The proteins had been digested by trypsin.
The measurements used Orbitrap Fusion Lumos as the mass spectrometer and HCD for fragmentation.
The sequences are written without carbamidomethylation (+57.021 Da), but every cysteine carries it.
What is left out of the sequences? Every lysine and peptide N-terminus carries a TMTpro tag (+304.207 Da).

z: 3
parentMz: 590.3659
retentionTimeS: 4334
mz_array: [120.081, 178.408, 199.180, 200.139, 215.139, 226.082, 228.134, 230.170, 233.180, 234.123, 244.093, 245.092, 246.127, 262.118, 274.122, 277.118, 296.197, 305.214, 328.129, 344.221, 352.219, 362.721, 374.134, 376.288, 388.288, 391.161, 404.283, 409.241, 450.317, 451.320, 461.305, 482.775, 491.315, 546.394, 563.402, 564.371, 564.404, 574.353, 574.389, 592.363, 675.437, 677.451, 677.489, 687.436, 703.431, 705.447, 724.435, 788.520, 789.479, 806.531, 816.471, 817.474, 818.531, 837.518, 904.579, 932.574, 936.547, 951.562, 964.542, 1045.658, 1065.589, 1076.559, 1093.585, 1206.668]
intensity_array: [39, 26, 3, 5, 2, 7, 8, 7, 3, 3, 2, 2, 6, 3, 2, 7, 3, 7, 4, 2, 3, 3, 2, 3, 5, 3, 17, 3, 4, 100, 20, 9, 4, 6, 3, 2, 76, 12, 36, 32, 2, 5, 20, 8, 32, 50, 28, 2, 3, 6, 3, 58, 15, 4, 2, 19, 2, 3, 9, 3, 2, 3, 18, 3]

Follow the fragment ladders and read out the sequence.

From precursor m/z 590.3659 and charge 3+, the neutral mass comes to 1768.076 Da.

The y series is read from the C-terminus and starts from water plus a proton (19.018):
y1 451.320: +432.302 = K(+304.21)
y2 564.404: +113.084 = L/I
y3 724.435: +160.031 = C(+57.02)
y4 837.518: +113.083 = L/I
y5 951.562: +114.044 = N
Remaining mass between the last y ion and MH+: 817.52 = a gap, left open

b series, N-terminal end first, starting from the mass of a proton (1.007):
b1 404.283: +403.276 = V with the terminal +304.21
b2 491.315: +87.032 = S
b3 592.363: +101.048 = T
b4 705.447: +113.084 = L/I
b5 818.531: +113.084 = L/I
b6 932.574: +114.043 = N
b7 1045.658: +113.084 = L/I
From the last b ion to the whole peptide (MH+ - H2O): 705.41 = a gap, left open

The spectrum is assigned to VSTIINICLK, calculated mass 1768.078 Da. Note that the steps do not separate L from I.

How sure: very high
Marked peaks:
200.139  int(IN-CO)
215.139  int(TI)
228.134  int(IN)
246.127  int(IC-CO)
274.122  int(IC)
305.214  whole tag
362.721  y3 2+
376.288  a1
404.283  b1
451.320  y1
491.315  b2
546.394  y2-H2O
564.371  a3
564.404  y2
574.353  b3-H2O
592.363  b3
677.451  a4
687.436  b4-H2O
705.447  b4
724.435  y3
818.531  b5
837.518  y4
904.579  a6
932.574  b6
951.562  y5
1045.658  b7